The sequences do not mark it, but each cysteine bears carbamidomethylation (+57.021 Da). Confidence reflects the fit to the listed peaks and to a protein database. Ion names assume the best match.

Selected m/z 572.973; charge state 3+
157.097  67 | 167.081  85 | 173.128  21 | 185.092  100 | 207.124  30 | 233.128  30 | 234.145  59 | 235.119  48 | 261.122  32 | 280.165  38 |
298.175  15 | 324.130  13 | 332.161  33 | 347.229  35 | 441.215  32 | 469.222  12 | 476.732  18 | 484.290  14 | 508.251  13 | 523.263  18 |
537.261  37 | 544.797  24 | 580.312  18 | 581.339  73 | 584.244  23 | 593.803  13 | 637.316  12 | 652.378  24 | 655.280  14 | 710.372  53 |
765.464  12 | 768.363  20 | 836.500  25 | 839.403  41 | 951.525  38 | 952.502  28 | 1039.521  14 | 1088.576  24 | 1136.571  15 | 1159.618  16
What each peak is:
y2+ +SK: 234.145
y3+ +I: 347.229
y4+ +H: 484.290
y5+ +P: 581.339
y6+ +A: 652.378
y7+ +L: 765.464
y8+ +A: 836.500
y9+ +D: 951.525
y10+ +H: 1088.576
y10++: 544.797
y11+ +A: 1159.618
y11++: 580.312
y13++ +PY: 710.372
b2+ +PS: 185.092
b3+ +L: 298.175
b8++: 441.215
b9++ +A: 476.732
b11+ +LA: 1136.571
b2-H2O+: 167.081
b3-H2O+: 280.165
a2+: 157.097
int. PH-CO: 207.124
int. PY-CO: 233.128
int. PH: 235.119
int. PY: 261.122
int. AHD: 324.130
int. PYA: 332.161
int. PYAH: 469.222
int. PYAHD: 584.244
int. PYAHDA: 655.280
Best hit: PSLPYAHDALAPHISK, 99%
Modifications: none
Formula: C79H121N21O22
Calculated monoisotopic mass: 1715.8995 Da
Cleavages seen: 12 of 15
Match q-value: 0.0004
Protein: Superoxide dismutase (sodB, Q1LR01)
Organism: Cupriavidus metallidurans
Observed mass: 1715.897 Da
Peptide ends: one end was not made by the enzyme

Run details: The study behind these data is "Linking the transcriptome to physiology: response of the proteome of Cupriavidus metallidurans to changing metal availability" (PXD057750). This sample is of Cupriavidus metallidurans CH34 origin. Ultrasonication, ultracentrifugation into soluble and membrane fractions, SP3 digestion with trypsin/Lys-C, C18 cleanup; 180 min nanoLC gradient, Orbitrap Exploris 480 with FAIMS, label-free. Conditions of this sample: medium: Tris-buffered mineral salt medium with sodium gluconate. The protease here was trypsin. Spectra were acquired by HCD fragmentation; the instrument was Orbitrap Exploris 480.